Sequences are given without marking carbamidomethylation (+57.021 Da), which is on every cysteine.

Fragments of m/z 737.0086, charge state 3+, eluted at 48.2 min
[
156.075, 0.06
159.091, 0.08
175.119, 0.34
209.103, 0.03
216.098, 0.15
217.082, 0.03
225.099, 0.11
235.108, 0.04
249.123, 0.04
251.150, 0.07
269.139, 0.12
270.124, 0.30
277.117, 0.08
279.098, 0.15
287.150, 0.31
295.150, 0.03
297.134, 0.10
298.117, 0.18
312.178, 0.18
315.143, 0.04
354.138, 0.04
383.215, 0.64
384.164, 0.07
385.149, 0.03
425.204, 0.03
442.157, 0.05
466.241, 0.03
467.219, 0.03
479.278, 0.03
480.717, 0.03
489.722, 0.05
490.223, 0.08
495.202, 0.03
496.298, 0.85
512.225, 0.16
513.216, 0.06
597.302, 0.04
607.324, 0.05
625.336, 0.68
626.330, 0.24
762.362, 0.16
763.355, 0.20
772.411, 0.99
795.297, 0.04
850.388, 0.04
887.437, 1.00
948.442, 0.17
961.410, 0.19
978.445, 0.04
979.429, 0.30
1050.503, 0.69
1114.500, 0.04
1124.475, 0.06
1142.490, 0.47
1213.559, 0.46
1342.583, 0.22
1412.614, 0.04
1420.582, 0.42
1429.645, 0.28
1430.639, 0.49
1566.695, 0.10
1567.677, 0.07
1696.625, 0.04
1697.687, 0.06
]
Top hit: QWSQIHSEYYDFEIAHR
Chance of being right: 0.99
Competing matches: none close
Modified residues: none | Formula: C101H137N27O30 | Explained intensity: 85% | Bond coverage: 12 of 16 | Protein: Uncharacterized protein (SMACR_12071, A0A8S8ZY69) | Protein positions: 1094-1110
Peak labels:
| m/z | ion |
|---|---|
| 159.09 | immonium W |
| 175.12 | y1 |
| 209.10 | int. AH |
| 216.10 | int. SQ |
| 217.08 | int. SE |
| 225.10 | int. HS |
| 249.12 | int. FE-28 |
| 251.15 | int. IH |
| 277.12 | int. FE |
| 279.10 | int. YD |
| 287.15 | a2 |
| 295.15 | y2-17 |
| 297.13 | b2-18 |
| 298.12 | b2-17 |
| 312.18 | y2 |
| 315.14 | b2 |
| 354.14 | int. HSE |
| 383.22 | y3 |
| 384.16 | b3-18 |
| 385.15 | b3-17 |
| 425.20 | b7-18^2 |
| 442.16 | int. YYD |
| 466.24 | int. SQIH |
| 479.28 | y4-17 |
| 489.72 | b8-18^2 |
| 490.22 | b8-17^2 |
| 496.30 | y4 |
| 512.23 | b4-18 |
| 513.22 | b4-17 |
| 607.32 | y5-18 |
| 625.34 | y5 |
| 762.36 | b6-18 |
| 763.36 | b6-17 |
| 772.41 | y6 |
| 850.39 | b7-17 |
| 887.44 | y7 |
| 978.45 | b8-18 |
| 979.43 | b8-17 |
| 1050.50 | y8 |
| 1142.49 | b9-17 |
| 1213.56 | y9 |
| 1412.61 | y11-17 |
| 1420.58 | b11-17 |
| 1429.65 | y11 |
| 1430.64 | y11 M+1 |
| 1566.70 | y12 |

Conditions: The biological source of the sample is Sordaria macrospora. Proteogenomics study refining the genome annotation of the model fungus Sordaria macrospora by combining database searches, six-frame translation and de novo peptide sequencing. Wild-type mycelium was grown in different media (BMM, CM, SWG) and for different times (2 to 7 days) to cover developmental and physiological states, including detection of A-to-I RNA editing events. Sample conditions: strain: R19027 (wild type); genotype: wild type; genome: PRJNA391581; material: mycelium; time: 7 days; medium: BMM liquid medium; method: trypsin digestion, pH 8. Proteins were proteolysed with trypsin.